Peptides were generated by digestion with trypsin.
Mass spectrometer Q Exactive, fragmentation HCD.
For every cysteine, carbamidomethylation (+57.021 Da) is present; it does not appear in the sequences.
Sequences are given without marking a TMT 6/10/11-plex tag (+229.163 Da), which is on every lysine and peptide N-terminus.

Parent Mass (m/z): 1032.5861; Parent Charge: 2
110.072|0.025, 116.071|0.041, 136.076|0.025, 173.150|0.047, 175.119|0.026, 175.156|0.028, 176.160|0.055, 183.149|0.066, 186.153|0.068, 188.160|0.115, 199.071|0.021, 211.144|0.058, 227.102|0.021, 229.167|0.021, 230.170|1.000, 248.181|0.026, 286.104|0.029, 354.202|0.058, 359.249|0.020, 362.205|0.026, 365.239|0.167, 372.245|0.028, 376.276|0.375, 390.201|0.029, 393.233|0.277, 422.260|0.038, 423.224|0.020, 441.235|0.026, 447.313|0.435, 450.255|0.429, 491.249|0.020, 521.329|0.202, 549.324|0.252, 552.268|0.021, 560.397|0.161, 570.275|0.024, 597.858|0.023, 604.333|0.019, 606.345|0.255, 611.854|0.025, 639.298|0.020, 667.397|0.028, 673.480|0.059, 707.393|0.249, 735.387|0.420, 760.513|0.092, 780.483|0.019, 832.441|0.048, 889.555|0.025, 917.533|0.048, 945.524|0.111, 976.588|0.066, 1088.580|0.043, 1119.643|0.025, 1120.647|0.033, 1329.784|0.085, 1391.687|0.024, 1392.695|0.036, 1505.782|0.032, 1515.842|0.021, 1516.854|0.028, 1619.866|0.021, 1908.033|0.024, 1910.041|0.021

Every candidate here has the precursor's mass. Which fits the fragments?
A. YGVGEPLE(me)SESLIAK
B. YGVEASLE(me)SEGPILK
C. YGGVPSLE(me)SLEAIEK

YGVGEPLE(me)SESLIAK, choice A. Number of matched b and y ions: 19 for A, 5 for B and 4 for C.

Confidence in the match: 0.90
Fragment annotation:
* 136.08 = imm. Y
* 183.15 = PL-CO internal
* 211.14 = PL internal
* 227.10 = EP internal
* 230.17 = intact tag
* 354.20 = PLE(me) internal
* 359.25 = y1-NH3
* 365.24 = a1
* 376.28 = y1
* 393.23 = b1
* 422.26 = a2
* 441.24 = PLE(me)S internal
* 447.31 = y2
* 450.26 = b2
* 521.33 = a3
* 549.32 = b3
* 560.40 = y3
* 570.28 = PLE(me)SE internal
* 606.35 = b4
* 673.48 = y4
* 707.39 = a5
* 735.39 = b5
* 760.51 = y5
* 832.44 = b6
* 889.56 = y6
* 917.53 = a7
* 945.52 = b7
* 976.59 = y7
* 1088.58 = b8
* 1119.64 = y8
* 1120.65 = y8+i
* 1329.78 = y10
* 1391.69 = b11
* 1392.70 = b11+i
* 1515.84 = y12
* 1516.85 = y12+i